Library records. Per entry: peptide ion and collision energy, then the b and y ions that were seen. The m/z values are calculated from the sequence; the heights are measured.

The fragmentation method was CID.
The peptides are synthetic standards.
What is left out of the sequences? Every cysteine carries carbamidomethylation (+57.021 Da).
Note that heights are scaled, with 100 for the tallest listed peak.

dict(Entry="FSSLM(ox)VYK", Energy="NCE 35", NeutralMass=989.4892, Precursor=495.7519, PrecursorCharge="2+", mz_array=[147.1128, 235.1077, 310.1761, 378.7017, 409.2445, 435.2238, 556.2800, 582.2592, 669.3640, 681.3276, 756.3961, 843.4280, 844.3909], intensity_array=[2, 31, 9, 6, 6, 1, 10, 2, 11, 4, 100, 21, 19], label=["y_1", "b_2", "y_2", "y_6^2", "y_3", "b_4", "y_4", "b_5", "y_5", "b_6", "y_6", "y_7", "b_7"])

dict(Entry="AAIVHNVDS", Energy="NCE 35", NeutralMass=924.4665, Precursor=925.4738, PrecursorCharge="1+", mz_array=[492.2929, 571.2471, 606.3358, 670.3155, 705.4042, 783.3995, 820.4312, 854.4366], intensity_array=[20, 39, 40, 20, 77, 6, 100, 2], label=["b_5", "y_5", "b_6", "y_6", "b_7", "y_7", "b_8", "y_8"])

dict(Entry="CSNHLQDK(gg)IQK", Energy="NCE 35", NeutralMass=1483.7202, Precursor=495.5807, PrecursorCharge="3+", mz_array=[147.1128, 194.6314, 248.0699, 250.0895, 275.1714, 306.6316, 315.7003, 362.1129, 370.6609, 373.2138, 388.2554, 428.1743, 437.2431, 499.1718, 549.2433, 562.3146, 605.7853, 612.2559, 619.3360, 630.3933, 662.8521, 669.8146, 740.3145, 745.4203, 855.3414, 873.4789, 986.5629, 1097.4792, 1210.5634], intensity_array=[14, 4, 8, 5, 17, 19, 19, 25, 30, 25, 39, 65, 33, 14, 42, 30, 56, 44, 100, 55, 41, 60, 24, 63, 22, 28, 3, 1, 2], label=["y_1", "y_3^2", "b_2", "b_4^2", "y_2", "b_5^2", "y_4^2", "b_3", "b_6^2", "y_5^2", "y_3", "b_7^2", "y_6^2", "b_4", "b_8^2", "y_8^2", "b_9^2", "b_5", "y_9^2", "y_4", "y_10^2", "b_10^2", "b_6", "y_5", "b_7", "y_6", "y_7", "b_8", "b_9"])

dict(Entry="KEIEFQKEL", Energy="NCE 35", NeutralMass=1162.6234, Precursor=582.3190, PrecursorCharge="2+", mz_array=[258.1448, 259.1526, 261.1445, 371.2289, 388.2029, 389.2395, 452.2504, 453.7502, 500.2715, 516.7717, 517.2980, 518.2715, 647.3399, 664.3665, 775.3985, 793.4091, 903.4935, 906.4931, 1035.5356], intensity_array=[13, 3, 5, 21, 1, 33, 4, 8, 36, 100, 45, 11, 25, 37, 59, 31, 69, 48, 49], label=["b_2", "y_4^2", "y_2", "b_3", "b_6^2", "y_3", "b_7^2", "y_7^2", "b_4", "b_8^2", "y_4", "y_8^2", "b_5", "y_5", "b_6", "y_6", "b_7", "y_7", "y_8"])

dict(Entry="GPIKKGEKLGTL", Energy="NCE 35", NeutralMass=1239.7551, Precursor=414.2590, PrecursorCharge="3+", mz_array=[132.1019, 155.0815, 233.1496, 262.6814, 268.1656, 290.1711, 291.1921, 355.7134, 359.2107, 396.2605, 403.2551, 419.7609, 423.2582, 476.3029, 487.3057, 504.8137, 524.3555, 531.3501, 543.8477, 555.3375, 581.3770, 592.3741, 660.3926, 717.4141, 845.5091], intensity_array=[7, 9, 2, 3, 5, 1, 2, 7, 5, 18, 93, 3, 7, 8, 31, 18, 9, 7, 100, 80, 3, 2, 2, 8, 5], label=["y_1", "b_2", "y_2", "b_5^2", "b_3", "y_3", "b_6^2", "b_7^2", "y_7^2", "b_4", "y_4", "b_8^2", "y_8^2", "b_9^2", "y_9^2", "b_10^2", "b_5", "y_5", "y_10^2", "b_11^2", "b_6", "y_11^2", "y_6", "y_7", "y_8"])

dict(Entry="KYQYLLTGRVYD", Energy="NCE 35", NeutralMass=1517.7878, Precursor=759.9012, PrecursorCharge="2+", mz_array=[292.1656, 297.1081, 355.6770, 396.1765, 405.2314, 412.2191, 420.2242, 484.2660, 552.2776, 562.3166, 583.2875, 609.2991, 611.8508, 614.3220, 693.3824, 696.3715, 710.3468, 809.4556, 823.4308, 910.5033, 936.5149, 967.5247, 1099.5782, 1123.6259, 1222.6942, 1227.6368, 1390.7002], intensity_array=[9, 4, 2, 1, 6, 2, 5, 3, 6, 29, 10, 34, 45, 2, 100, 22, 56, 20, 58, 15, 35, 3, 43, 6, 6, 29, 31], label=["b_2", "y_2", "y_6^2", "y_3", "b_6^2", "y_7^2", "b_3", "b_8^2", "y_4", "b_9^2", "b_4", "y_5", "b_10^2", "y_10^2", "b_11^2", "b_5", "y_6", "b_6", "y_7", "b_7", "y_8", "b_8", "y_9", "b_9", "b_10", "y_10", "y_11"])

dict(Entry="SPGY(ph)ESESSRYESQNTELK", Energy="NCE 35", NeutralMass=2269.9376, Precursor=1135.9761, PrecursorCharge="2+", mz_array=[485.1432, 490.2871, 604.3301, 614.1858, 726.7694, 732.3887, 770.2854, 785.8708, 819.4207, 829.3868, 830.2604, 891.3362, 893.9081, 917.2924, 941.8600, 948.4633, 1004.3245, 1006.3813, 1015.4230, 1043.9337, 1062.9233, 1092.4601, 1111.5266, 1160.4255, 1267.6277, 1323.4889, 1354.6598, 1441.6918, 1452.5315, 1570.7344, 1657.7664, 1667.6221, 1781.6650], intensity_array=[2, 3, 4, 4, 1, 1, 1, 2, 10, 2, 4, 1, 3, 1, 1, 4, 4, 7, 11, 100, 8, 4, 8, 3, 1, 3, 4, 11, 13, 1, 7, 4, 2], label=["b_4", "y_4", "y_5", "b_5", "b_12^2", "y_6", "b_13^2", "y_13^2", "y_7", "y_14^2", "b_7", "b_15^2", "y_15^2", "b_8", "b_16^2", "y_8", "b_9", "b_17^2", "y_16^2", "y_17^2", "b_18^2", "y_18^2", "y_9", "b_10", "y_10", "b_11", "y_11", "y_12", "b_12", "y_13", "y_14", "b_14", "b_15"])